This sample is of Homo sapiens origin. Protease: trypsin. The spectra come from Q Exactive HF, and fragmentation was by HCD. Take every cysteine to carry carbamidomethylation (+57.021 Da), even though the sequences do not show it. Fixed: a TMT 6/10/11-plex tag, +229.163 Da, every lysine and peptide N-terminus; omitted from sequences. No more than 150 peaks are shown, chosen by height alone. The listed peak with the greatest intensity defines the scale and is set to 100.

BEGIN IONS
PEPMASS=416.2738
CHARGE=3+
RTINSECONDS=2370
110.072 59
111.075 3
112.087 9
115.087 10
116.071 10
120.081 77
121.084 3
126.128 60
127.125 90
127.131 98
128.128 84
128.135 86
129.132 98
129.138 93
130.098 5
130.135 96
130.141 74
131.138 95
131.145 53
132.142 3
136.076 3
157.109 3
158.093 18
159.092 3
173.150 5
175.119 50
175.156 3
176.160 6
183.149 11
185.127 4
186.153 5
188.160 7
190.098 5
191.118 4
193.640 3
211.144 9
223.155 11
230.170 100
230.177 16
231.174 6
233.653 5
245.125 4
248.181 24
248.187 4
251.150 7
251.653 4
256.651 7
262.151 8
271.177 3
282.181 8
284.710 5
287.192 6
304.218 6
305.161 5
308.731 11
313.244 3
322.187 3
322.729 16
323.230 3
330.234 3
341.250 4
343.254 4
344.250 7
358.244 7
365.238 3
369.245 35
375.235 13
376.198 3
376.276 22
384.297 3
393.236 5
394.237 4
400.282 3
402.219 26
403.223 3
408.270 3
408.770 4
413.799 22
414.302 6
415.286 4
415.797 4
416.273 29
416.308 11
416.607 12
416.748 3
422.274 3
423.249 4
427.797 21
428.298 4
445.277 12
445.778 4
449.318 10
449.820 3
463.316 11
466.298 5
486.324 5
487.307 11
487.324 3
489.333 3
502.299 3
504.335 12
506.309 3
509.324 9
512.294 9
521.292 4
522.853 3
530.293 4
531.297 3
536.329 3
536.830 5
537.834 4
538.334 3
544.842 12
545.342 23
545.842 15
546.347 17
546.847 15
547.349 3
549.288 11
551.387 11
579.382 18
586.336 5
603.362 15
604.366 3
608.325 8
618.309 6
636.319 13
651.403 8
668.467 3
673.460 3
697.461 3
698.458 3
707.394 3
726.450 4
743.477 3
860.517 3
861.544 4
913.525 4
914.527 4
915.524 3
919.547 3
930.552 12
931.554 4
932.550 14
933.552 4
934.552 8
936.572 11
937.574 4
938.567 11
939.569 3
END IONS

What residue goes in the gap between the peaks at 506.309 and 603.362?
The step is 97.053; proline (P) has residue mass 97.053 and matches it.

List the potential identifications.
GKPLAFR (confident)

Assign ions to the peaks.
175.12 y1 +R | 322.19 y2 +F | 506.31 y4 +LA | 603.36 y5 +P | 287.19 b1 +G | 322.73 b2(2+) +K | 427.80 b4(2+) +PL | 463.32 b5(2+) +A | 157.11 y1-18 | 158.09 y1-17 | 305.16 y2-17 | 376.20 y3-17 | 586.34 y5-17 | 416.27 p(3+) | 282.18 internal PLA | 112.09 Imm-R-17 | 120.08 Imm-F | 230.17 tag ion | 126.13 reporter ion | 127.13 reporter ion | 127.13 reporter ion | 128.13 reporter ion | 128.14 reporter ion | 129.13 reporter ion | 129.14 reporter ion | 130.14 reporter ion | 130.14 reporter ion | 131.14 reporter ion | 131.15 reporter ion | 121.08 Imm-F M+1 | 132.14 reporter ion M+1 | 231.17 tag ion M+1 | 323.23 b2(2+) M+1 | 416.61 p(3+) M+1 | 428.30 b4(2+) M+1 | 604.37 y5 M+1

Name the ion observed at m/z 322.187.
Ion: y2. m/z: 322.187. Corresponds to the last 2 residues (FR), charge 1+.